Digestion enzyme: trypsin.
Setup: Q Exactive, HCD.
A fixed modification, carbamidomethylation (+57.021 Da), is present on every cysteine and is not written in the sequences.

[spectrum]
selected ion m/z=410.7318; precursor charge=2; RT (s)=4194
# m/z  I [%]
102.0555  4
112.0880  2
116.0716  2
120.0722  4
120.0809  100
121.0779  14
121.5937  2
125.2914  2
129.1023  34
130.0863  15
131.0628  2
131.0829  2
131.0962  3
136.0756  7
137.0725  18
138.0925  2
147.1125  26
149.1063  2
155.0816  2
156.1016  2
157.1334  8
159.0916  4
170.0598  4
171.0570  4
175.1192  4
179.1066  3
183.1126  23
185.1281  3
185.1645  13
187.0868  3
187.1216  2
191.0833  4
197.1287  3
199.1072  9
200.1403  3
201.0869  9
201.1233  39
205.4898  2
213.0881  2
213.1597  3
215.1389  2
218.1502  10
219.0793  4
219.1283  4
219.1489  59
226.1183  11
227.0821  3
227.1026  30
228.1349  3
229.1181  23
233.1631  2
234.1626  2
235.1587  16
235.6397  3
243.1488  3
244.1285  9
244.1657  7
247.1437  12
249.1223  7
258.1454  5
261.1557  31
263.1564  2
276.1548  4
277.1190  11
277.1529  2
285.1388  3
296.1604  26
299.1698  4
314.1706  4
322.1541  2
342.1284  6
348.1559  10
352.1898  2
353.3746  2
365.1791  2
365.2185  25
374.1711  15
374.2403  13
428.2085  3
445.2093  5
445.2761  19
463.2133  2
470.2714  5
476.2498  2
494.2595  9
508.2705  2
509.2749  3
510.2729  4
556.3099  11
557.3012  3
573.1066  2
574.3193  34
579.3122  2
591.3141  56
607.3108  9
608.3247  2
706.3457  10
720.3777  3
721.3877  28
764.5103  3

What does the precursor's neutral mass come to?
Neutral mass = 2 × (m/z − 1.00728) = 819.449 Da.

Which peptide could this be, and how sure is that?
VFEALNK
Confidence: 99%

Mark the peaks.
  102.0555 imm. E
  120.0809 imm. F
  129.1023 y1-H2O
  130.0863 y1-NH3
  147.1125 y1
  219.1489 a2
  244.1285 y2-NH3
  247.1437 b2
  261.1557 y2
  296.1604 int(EAL-H2O)
  299.1698 int(ALN)
  314.1706 int(EAL)
  348.1559 int(FEA)
  352.1898 y6-H2O++
  374.2403 y3
  445.2761 y4
  556.3099 y5-H2O
  574.3193 y5
  721.3877 y6

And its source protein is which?
Calnexin (LOC112279926, A0A2K1KUN5), residues 436 to 442 (other genes whose proteins hold it: 1).

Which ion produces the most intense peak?
The signal at m/z 120.0809 is annotated imm. F: the immonium ion of phenylalanine.

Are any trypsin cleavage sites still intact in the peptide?
The peptide contains none.

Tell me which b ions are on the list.
b2.